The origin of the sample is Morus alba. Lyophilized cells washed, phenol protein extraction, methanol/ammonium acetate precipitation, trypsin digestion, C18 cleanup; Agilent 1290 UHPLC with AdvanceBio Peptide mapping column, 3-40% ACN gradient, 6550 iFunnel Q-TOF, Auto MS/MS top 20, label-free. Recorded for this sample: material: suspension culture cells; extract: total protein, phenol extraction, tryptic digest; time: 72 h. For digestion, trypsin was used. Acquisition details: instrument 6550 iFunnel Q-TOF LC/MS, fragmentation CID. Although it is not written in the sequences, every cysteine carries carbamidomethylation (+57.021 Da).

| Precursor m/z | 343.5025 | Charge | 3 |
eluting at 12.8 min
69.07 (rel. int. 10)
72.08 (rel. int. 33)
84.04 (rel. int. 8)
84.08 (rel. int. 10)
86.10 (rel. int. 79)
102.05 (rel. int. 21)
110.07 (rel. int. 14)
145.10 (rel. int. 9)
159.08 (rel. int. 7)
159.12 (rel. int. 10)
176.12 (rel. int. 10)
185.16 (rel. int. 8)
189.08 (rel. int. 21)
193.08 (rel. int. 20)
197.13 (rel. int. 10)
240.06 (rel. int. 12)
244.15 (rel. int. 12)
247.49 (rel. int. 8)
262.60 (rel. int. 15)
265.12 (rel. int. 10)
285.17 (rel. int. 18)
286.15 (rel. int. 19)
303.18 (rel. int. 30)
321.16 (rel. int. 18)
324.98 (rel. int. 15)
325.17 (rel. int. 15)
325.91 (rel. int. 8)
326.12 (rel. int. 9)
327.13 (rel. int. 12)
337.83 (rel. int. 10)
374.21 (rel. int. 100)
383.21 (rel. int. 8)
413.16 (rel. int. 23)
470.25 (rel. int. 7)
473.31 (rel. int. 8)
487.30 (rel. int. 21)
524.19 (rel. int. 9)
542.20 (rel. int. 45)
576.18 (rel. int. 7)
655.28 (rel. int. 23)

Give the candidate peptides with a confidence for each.
HMGSELAQR [confident]

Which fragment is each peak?
y(3) 374.21 | imm(L/I) 86.10 | b(5) 542.20 | y(2) 303.18 | b(4) 413.16 | b(6) 655.28 | imm(E) 102.05 | y(4) 487.30 | y(2)-NH3 286.15 | y(2)-H2O 285.17 | b(5)-H2O++ 262.60 | imm(H) 110.07 | y(4)++ 244.15 | p-NH3+++ 337.83 | b(5)-H2O 524.19 | b(3) 326.12 | imm(E-H2O) 84.04

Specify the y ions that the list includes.
y2, y3 and y4.

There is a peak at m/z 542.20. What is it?
m/z 542.20 is identified as b(5), representing the first 5 residues (HMGSE), charge 1+.

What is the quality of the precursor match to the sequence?
Taking 343.5029 as the calculated m/z, the error equals -1.2 ppm.

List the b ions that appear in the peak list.
b3, b4, b5 and b6.